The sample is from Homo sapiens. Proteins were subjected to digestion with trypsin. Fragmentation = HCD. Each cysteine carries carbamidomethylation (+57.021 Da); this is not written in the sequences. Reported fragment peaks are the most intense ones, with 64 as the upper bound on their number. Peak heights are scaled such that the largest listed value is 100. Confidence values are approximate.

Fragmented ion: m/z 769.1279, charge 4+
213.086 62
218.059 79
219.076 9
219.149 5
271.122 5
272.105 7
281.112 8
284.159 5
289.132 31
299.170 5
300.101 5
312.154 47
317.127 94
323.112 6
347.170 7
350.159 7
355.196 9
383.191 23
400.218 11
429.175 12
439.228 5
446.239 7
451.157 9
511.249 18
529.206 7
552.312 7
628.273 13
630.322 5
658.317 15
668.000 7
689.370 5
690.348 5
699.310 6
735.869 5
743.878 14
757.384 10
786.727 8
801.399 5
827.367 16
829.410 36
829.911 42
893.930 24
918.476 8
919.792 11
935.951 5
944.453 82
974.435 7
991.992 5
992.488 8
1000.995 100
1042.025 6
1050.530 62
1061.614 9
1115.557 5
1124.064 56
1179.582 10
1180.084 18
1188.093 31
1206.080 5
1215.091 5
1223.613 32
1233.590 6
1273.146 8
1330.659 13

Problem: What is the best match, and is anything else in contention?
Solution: CGVPDVAQFVLTEGNPRWEQTHLTYR
ID confidence: 0.99

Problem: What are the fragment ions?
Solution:
  213.09 int(PD)
  218.06 b(2)+
  289.13 a(3)+
  299.17 int(VAQ)
  312.15 int(VPD)
  317.13 b(3)+
  347.17 int(AQF)
  383.19 int(PDVA)
  439.23 y(3)+
  446.24 int(VAQF)
  511.25 int(PDVAQ)
  529.21 b(5)+
  552.31 y(4)+
  628.27 b(6)+
  658.32 int(PDVAQF)
  689.37 y(5)+
  699.31 b(7)+
  743.88 y(11)++
  827.37 b(8)+
  829.41 y(13)++
  829.91 y(13)++ 13C
  893.93 y(14)++
  918.48 y(7)+
  919.79 y(23)+++
  944.45 y(15)++
  974.44 b(9)+
  991.99 y(16)-H2O++
  992.49 y(16)-NH3++
  1001.00 y(16)++
  1042.03 y(17)-NH3++
  1050.53 y(17)++
  1115.56 y(18)-NH3++
  1124.06 y(18)++
  1179.58 y(19)-NH3++
  1180.08 y(19)-NH3++ 13C
  1188.09 y(19)++
  1215.09 y(20)-NH3++
  1223.61 y(20)++
  1233.59 y(9)+
  1273.15 y(21)++
  1330.66 y(22)++

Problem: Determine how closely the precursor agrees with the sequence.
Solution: Calculated m/z 769.1292 implies an error of -1.7 ppm.

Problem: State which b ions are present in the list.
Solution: b2, b3, b5, b6, b7, b8 and b9.

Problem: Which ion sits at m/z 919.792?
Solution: m/z 919.792 corresponds to y(23)+++, i.e. the last 23 residues (PDVAQFVLTEGNPRWEQTHLTYR), charge 3+.